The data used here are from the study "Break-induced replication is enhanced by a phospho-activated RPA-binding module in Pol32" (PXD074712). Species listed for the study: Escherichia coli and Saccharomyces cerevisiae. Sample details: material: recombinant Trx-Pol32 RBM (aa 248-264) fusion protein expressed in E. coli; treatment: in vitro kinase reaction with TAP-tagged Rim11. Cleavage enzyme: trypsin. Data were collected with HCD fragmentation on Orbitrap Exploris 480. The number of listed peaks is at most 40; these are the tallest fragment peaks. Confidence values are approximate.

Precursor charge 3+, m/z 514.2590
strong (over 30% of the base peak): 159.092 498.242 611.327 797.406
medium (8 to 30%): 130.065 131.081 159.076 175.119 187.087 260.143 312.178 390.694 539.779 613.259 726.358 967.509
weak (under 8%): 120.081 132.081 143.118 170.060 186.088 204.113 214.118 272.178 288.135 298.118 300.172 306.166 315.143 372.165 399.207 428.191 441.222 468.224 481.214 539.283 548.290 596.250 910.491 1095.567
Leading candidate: TGTWQGIWLGEHR - 99%
Molecular formula: C70H101N21O19
Calculated mass: 1539.7583 Da
Precursor error: -2.0 ppm
Explained intensity: 84%
Cleavages seen: 10 of 12
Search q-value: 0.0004
Stretches of unproven order: T1-G2, T3-W4
Peak assignments: 159.09 [imm(W)], 498.24 [y(4)], 611.33 [y(5)], 797.41 [y(6)], 312.18 [y(2)], 967.51 [y(8)], 175.12 [y(1)], 159.08 [b(2)], 131.08 [a(2)], 390.69 [y(6)-NH3²⁺], 726.36 [b(7)-H2O], 539.78 [y(9)-NH3²⁺], 306.17 [y(5)²⁺], 1095.57 [y(9)], 272.18 [int IW-CO], 441.22 [y(3)], 288.14 [int TW], 315.14 [int WQ], 539.28 [y(9)-H2O²⁺], 910.49 [y(7)], 399.21 [y(6)²⁺], 372.17 [int WQG], 428.19 [b(4)-H2O], 186.09 [int QG], 481.21 [y(4)-NH3], 548.29 [y(9)²⁺], 300.17 [int IW]